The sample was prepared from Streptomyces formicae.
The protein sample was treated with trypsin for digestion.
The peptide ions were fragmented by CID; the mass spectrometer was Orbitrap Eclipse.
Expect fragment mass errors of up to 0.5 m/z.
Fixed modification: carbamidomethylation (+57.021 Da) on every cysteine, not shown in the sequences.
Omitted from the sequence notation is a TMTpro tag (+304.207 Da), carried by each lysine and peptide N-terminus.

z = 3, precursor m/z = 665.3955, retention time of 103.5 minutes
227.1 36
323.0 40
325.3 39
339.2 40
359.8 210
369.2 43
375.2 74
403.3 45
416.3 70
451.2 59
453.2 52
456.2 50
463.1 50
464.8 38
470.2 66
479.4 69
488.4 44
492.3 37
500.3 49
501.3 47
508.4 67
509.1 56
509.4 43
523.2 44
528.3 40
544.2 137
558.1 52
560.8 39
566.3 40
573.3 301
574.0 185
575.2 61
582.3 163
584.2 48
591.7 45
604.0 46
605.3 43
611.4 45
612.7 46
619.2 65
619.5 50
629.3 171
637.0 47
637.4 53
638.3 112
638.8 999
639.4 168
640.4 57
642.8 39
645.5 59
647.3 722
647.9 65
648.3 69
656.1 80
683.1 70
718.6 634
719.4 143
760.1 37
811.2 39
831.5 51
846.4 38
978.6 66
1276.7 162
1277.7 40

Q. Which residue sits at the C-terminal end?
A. Residue: lysine (K).

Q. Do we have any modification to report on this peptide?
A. No reportable modification.

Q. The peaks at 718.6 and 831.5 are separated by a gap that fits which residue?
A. Peak-to-peak difference 112.9; matches leucine or isoleucine (L/I), residue mass 113.1.

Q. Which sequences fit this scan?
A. TAAGVWSWLPLGK
Match probability: 0.99

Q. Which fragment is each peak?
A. y4++ 359.8 | y1 451.2 | y2 508.4 | y7-H2O++ or y7-NH3++ 544.2 | b8-H2O++ 573.3 | b8++ 582.3 | b4 605.3 | b9++ 638.8 | y4 718.6 | y4 iso1 719.4 | y5 831.5 | b9 1276.7 | b9 iso1 1277.7

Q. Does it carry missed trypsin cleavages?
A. There are none.

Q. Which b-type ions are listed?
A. b4, b8 and b9.

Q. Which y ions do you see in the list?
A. y1, y2, y4 and y5.